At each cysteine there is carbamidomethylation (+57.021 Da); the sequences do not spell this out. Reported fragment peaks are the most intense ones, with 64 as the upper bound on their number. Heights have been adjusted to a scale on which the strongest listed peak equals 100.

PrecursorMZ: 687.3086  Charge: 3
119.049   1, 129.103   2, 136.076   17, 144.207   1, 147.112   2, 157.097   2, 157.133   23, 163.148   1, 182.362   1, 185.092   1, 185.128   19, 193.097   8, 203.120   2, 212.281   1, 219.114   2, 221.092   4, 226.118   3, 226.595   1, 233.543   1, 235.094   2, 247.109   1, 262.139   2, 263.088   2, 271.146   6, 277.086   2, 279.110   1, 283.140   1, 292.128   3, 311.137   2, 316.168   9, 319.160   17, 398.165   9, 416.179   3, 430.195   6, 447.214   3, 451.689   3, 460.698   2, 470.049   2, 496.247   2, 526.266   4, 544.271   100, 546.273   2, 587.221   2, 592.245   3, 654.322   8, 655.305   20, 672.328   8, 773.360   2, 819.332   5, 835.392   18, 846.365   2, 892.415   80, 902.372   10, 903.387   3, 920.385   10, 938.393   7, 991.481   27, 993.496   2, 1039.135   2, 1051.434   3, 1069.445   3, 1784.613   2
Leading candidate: ALMM[Oxidation]ESGTTMVGYQPQGDK
Reliability: 0.95
Modified residues: oxidation on M4
Elemental formula: C85H138N22O31S3
Calculated monoisotopic mass: 2058.9060 Da
Error: -1.0 ppm
Explained intensity: 86%
Bonds covered: 13 of 18
Organism: Homo sapiens
Observed mass: 2058.904 Da
Order not fixed by the main ion series: A1-L2, M4-E5, S6-T9
What each peak is: y5 at 544.27, y8 at 892.42, y9 at 991.48, a2 at 157.13, y6-NH3 at 655.31, b2 at 185.13, y7 at 835.39, imm Y at 136.08, y3 at 319.16, b9-H2O at 920.39, PQGD internal at 398.17, b3 at 316.17, y6-H2O at 654.32, GY-CO internal at 193.10, y6 at 672.33, b9 at 938.39, y4-NH3 at 430.20, b8-H2O at 819.33, y5-H2O at 526.27, GY internal at 221.09, QP internal at 226.12, y4 at 447.21, YQ internal at 292.13, b5 at 592.25, y2 at 262.14, M[Oxidation]E internal at 277.09, y9 2+ at 496.25, y1 at 147.11, y1-H2O at 129.10, VG internal at 157.10, PQG internal at 283.14

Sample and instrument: Taxon: Homo sapiens. The protein sample was treated with trypsin for digestion. Fragmentation technique: HCD.